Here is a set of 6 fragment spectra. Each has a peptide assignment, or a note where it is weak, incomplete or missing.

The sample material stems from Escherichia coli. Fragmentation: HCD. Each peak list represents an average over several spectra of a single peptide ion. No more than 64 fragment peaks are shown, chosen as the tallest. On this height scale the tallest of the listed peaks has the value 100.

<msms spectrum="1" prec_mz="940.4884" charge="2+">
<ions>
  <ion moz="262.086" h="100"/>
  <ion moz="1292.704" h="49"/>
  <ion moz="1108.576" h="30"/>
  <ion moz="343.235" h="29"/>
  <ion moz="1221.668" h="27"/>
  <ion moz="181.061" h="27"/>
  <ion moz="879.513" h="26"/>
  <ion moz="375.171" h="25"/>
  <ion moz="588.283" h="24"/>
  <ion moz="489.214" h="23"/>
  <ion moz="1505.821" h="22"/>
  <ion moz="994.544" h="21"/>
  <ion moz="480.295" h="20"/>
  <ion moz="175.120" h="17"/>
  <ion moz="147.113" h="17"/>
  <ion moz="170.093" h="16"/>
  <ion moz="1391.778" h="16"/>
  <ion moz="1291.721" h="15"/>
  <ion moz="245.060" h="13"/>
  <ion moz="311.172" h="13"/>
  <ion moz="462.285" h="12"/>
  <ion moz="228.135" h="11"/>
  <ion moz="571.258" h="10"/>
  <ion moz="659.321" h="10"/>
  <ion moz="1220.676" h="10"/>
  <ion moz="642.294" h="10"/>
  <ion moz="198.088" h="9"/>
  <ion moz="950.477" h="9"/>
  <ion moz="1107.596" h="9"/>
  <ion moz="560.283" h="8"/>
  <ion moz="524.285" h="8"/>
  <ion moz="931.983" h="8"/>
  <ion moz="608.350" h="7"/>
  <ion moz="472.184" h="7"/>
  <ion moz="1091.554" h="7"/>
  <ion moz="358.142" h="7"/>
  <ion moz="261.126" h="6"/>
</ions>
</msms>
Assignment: NM(ox)INVALNN(deam)GTLQHPVK (99%)
Fragment annotation: y1 (147.113), b2-CH4SO (198.088), int IN (228.135), b2-NH3 (245.060), int M(ox)I (261.126), b2 (262.086), b3-CH4SO (311.172), y3 (343.235), b3-NH3 (358.142), b3 (375.171), y4-H2O (462.285), b4-NH3 (472.184), y4 (480.295), b4 (489.214), b5-CH4SO (524.285), a5 (560.283), b5-NH3 (571.258), b5 (588.283), y5 (608.350), b6-NH3 (642.294), b6 (659.321), y8 (879.513), precursor-NH3^2 (931.983), y9 (994.544), y10-NH3 (1091.554), y10 (1108.576), y11 (1221.668), y12 (1292.704), y13 (1391.778), y14 (1505.821)

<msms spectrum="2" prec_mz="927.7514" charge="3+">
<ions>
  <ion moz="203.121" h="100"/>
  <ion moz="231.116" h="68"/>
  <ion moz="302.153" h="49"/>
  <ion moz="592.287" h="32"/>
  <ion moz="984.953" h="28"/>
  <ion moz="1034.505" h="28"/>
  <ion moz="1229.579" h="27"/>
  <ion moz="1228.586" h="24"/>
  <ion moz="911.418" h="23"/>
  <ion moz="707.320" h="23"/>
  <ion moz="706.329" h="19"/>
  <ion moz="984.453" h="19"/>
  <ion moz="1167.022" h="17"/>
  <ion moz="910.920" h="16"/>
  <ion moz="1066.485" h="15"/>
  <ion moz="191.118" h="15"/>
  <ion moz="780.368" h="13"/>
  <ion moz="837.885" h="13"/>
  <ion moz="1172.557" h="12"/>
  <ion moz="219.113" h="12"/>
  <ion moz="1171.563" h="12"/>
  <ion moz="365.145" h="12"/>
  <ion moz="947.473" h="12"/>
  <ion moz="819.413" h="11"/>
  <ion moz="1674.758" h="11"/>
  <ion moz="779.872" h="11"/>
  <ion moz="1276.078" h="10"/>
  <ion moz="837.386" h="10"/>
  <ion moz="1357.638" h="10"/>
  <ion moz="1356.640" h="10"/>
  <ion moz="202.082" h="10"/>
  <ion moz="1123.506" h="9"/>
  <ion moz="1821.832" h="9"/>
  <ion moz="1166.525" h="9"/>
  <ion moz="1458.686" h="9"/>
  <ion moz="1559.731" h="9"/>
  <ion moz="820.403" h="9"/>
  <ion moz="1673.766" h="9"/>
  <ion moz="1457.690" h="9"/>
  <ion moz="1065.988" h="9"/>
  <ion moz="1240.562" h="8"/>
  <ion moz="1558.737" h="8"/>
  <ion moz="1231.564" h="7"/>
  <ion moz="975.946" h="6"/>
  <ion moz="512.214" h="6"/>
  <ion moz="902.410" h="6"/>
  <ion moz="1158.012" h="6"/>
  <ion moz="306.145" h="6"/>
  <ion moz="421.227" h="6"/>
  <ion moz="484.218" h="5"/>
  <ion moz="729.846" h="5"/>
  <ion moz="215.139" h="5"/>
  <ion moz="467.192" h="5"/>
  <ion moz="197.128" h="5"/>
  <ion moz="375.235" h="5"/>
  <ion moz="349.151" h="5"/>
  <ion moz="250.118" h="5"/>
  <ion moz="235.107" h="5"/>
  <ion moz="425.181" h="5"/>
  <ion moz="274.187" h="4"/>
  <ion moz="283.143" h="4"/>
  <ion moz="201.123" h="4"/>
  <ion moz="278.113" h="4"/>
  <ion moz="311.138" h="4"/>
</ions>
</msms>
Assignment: MVAFSN(deam)YFFDTTQGHSQINGC(cam)TVR (98%)
Fragment annotation: int AF-CO (191.118), int TV (201.123), a2 (203.121), int AF (219.113), b2 (231.116), int FS (235.107), y2 (274.187), int YF-CO (283.143), b3 (302.153), int AFS (306.145), int YF (311.138), y3 (375.235), y5 (592.287), y6 (706.329), y14^2 (779.872), y14^2 13C (780.368), y7 (819.413), y7 13C (820.403), y15^2 (837.386), y15^2 13C (837.885), y16-NH3^2 (902.410), y16^2 (910.920), y16^2 13C (911.418), y8 (947.473), y17-NH3^2 (975.946), y17^2 (984.453), y17^2 13C (984.953), y9 (1034.505), y18^2 (1065.988), y18^2 13C (1066.485), y19^2 (1123.506), y20-H2O^2 (1158.012), y20^2 (1167.022), y10 (1171.563), y10 13C (1172.557), y11 (1228.586), y11 13C (1229.579), y22^2 (1276.078), y12 (1356.640), y12 13C (1357.638), y13 (1457.690), y13 13C (1458.686), y14 (1558.737), y14 13C (1559.731), y15 (1673.766), y15 13C (1674.758)

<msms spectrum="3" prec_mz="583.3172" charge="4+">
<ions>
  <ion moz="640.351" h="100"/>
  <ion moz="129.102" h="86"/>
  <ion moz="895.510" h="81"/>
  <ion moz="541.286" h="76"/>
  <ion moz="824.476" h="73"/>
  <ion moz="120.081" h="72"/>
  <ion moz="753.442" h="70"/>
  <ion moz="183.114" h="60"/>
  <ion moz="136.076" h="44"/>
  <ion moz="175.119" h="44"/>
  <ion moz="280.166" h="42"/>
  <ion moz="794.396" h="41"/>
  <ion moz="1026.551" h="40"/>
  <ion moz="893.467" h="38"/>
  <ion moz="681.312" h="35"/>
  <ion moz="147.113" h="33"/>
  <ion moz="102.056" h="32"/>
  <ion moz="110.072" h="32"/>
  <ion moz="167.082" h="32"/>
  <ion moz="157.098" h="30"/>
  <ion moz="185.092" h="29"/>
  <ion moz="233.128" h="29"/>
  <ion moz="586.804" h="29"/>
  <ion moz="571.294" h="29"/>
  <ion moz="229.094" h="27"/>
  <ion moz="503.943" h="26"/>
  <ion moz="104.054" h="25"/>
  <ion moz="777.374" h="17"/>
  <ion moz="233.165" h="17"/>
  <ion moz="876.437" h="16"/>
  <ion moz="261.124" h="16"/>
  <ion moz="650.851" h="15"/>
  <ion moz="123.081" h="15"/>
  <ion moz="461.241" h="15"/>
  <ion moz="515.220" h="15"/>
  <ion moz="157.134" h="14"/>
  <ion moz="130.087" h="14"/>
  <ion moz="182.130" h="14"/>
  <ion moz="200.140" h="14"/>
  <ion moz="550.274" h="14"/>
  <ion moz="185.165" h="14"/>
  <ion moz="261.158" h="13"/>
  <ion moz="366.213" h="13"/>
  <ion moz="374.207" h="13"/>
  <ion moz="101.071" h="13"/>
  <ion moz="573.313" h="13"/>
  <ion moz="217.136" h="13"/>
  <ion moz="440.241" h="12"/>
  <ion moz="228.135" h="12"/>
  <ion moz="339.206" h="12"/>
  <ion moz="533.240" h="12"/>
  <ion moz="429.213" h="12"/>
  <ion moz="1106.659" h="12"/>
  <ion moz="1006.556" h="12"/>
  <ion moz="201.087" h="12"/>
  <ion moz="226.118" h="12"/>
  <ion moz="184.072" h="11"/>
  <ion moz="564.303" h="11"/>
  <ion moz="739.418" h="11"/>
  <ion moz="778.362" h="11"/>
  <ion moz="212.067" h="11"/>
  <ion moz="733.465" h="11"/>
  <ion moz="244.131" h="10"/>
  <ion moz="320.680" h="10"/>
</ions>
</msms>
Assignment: N(deam)NIAHMLVLPSLMAAIVTQHR (50%) or NN(deam)IAHMLVLPSLMAAIVTQHR (40%)
Fragment annotation for the leading candidate: immonium Q (101.071), immonium M (104.054), immonium H (110.072), y1 (175.119), b2-H2O (212.067), y5^2 (320.680), int PSLM (429.213), y3 (440.241), b5-H2O (533.240), y4 (541.286), int PSLMAA (571.294), y5 (640.351), y6 (753.442), b7-H2O (777.374), b7-NH3 (778.362), y7 (824.476), b8-H2O (876.437), y8 (895.510), y9 (1026.551)

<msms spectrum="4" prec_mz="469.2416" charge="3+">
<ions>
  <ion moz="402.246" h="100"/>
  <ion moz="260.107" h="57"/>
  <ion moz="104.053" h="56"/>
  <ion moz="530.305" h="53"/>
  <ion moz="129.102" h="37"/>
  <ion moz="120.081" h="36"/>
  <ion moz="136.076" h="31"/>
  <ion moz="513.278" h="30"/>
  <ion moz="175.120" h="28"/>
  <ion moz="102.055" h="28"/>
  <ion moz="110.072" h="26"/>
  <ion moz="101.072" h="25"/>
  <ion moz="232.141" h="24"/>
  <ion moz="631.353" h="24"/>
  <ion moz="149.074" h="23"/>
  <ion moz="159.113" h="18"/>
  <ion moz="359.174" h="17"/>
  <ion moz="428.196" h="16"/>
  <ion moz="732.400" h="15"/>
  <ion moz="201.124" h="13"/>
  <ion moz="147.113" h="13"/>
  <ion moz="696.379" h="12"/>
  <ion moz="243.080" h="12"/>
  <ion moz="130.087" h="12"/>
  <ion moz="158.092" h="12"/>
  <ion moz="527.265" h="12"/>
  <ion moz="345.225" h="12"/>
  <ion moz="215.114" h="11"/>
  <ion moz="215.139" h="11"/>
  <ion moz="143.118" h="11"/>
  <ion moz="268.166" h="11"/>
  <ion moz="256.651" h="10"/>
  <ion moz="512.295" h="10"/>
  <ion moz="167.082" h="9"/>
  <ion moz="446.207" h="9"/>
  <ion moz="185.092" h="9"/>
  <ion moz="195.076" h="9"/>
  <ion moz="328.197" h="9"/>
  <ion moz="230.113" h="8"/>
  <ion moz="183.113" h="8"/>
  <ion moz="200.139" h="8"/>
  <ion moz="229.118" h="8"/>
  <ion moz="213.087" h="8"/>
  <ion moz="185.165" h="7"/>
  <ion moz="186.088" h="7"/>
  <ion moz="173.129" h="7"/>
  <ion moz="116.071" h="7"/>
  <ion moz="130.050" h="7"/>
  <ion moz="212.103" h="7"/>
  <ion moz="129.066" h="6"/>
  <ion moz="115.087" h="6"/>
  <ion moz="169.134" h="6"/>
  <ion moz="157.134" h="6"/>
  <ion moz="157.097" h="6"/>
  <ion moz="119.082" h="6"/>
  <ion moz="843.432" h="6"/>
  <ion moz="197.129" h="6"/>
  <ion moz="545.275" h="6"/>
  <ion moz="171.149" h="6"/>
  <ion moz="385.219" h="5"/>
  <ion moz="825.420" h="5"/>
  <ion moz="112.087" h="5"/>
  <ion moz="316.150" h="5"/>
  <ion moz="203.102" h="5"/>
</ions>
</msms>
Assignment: MQVSVETTQGLGR (99%)
Fragment annotation: immonium Q (101.072), immonium E (102.055), immonium M (104.053), immonium R-NH3 (112.087), y1-NH3 (158.092), y1 (175.120), int TT-H2O (185.092), int QG (186.088), int VE-CO (201.124), int TT (203.102), int TQ-H2O (212.103), y2-NH3 (215.114), int VE (229.118), int TQ (230.113), y2 (232.141), b2-NH3 (243.080), b2 (260.107), int SVE (316.150), y3-NH3 (328.197), y3 (345.225), b3 (359.174), y4-NH3 (385.219), y4 (402.246), b4-H2O (428.196), b4 (446.207), y5-NH3 (513.278), b5-H2O (527.265), y5 (530.305), b5 (545.275), y6 (631.353), y7 (732.400), y8-H2O (843.432)

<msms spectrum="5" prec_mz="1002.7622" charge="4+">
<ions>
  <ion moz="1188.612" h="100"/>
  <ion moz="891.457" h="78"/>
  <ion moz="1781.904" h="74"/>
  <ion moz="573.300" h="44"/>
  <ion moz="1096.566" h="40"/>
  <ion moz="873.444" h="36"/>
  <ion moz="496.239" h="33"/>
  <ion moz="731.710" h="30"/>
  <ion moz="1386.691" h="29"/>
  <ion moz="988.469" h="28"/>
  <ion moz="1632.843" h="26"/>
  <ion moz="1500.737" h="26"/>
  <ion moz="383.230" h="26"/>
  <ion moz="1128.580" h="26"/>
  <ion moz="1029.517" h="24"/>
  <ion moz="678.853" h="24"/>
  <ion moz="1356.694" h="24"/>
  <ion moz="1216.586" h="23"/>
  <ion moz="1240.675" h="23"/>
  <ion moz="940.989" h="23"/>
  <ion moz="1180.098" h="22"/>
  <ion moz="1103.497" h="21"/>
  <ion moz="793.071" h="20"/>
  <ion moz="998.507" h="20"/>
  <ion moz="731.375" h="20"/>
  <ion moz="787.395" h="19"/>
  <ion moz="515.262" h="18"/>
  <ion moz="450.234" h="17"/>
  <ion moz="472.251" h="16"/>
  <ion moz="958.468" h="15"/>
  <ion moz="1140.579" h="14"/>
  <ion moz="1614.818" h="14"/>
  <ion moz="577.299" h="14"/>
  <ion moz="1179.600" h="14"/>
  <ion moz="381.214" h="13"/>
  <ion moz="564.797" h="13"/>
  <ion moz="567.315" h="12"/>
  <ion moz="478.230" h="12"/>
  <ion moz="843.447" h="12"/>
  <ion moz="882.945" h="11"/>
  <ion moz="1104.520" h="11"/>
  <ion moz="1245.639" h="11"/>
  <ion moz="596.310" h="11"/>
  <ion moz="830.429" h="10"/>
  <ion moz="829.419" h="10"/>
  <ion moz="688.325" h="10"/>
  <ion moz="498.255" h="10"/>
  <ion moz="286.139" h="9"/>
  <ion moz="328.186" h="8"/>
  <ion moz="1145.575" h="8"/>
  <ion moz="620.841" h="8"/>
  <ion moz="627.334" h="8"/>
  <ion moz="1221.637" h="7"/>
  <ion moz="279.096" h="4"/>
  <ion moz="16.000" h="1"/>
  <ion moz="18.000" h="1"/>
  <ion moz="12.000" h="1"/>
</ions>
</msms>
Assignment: N(deam)KGVQAMLDAVIDYLPSPVDVPAINGILDDGKDTPAER (99%)
Fragment annotation: int DY (279.096), int DAV (286.139), int VID (328.186), int PSPV (381.214), y4 (472.251), int PSPVD (496.239), b10^2 (515.262), b11^2 (564.797), y5 (573.300), b13^2 (678.853), y6 (688.325), y21^3 (731.375), y21^3 13C (731.710), y24^3 (830.429), b8 (843.447), y8 (873.444), y17-NH3^2 (882.945), y17^2 (891.457), y18^2 (940.989), b9 (958.468), y9 (988.469), y19^2 (998.507), b10 (1029.517), y21^2 (1096.566), y10 (1103.497), b11 (1128.580), b34^3 (1179.600), y23-NH3^2 (1180.098), y23^2 (1188.612), y11 (1216.586), b24-H2O^2 (1245.639), b13 (1356.694), y13 (1386.691), y14 (1500.737), b15-H2O (1614.818), b15 (1632.843), y17 (1781.904)

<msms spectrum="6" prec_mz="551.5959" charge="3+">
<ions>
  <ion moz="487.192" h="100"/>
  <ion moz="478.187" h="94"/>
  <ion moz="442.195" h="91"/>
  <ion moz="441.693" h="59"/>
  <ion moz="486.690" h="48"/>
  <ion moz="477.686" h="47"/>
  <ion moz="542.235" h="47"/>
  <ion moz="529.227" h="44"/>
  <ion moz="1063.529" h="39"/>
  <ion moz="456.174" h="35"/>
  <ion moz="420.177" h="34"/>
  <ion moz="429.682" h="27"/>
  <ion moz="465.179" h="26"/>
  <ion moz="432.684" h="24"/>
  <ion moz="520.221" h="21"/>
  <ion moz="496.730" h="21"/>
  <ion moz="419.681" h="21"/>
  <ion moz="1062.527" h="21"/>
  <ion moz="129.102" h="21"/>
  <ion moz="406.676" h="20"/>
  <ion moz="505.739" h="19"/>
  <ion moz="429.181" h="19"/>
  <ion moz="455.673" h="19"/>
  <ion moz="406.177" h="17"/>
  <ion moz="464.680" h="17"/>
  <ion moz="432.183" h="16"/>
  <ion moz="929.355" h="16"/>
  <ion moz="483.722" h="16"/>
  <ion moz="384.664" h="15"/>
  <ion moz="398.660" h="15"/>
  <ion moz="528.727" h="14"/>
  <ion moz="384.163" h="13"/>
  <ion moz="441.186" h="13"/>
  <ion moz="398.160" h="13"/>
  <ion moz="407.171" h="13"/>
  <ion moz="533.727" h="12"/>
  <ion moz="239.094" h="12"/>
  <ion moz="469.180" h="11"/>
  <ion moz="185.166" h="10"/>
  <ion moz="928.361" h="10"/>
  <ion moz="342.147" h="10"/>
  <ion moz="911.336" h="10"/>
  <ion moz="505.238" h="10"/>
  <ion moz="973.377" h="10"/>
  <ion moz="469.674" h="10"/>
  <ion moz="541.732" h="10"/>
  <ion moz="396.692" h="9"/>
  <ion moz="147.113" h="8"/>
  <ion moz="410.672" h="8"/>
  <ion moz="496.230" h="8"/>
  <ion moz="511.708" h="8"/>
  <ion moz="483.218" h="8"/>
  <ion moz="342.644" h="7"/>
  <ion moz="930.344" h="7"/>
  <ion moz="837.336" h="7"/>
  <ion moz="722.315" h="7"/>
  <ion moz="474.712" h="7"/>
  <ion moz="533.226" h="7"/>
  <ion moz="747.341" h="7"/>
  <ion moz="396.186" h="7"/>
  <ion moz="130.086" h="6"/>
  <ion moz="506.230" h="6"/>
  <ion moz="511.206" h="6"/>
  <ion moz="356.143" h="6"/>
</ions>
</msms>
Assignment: M(ox)QTQM(ox)QTQQIQQK (60%) or DYWHRNYEWRK (15%) or another sequence or form (25%)
Fragment annotation for the leading candidate: y1-H2O (129.102), y1-NH3 (130.086), y1 (147.113), b4-H2O (487.192)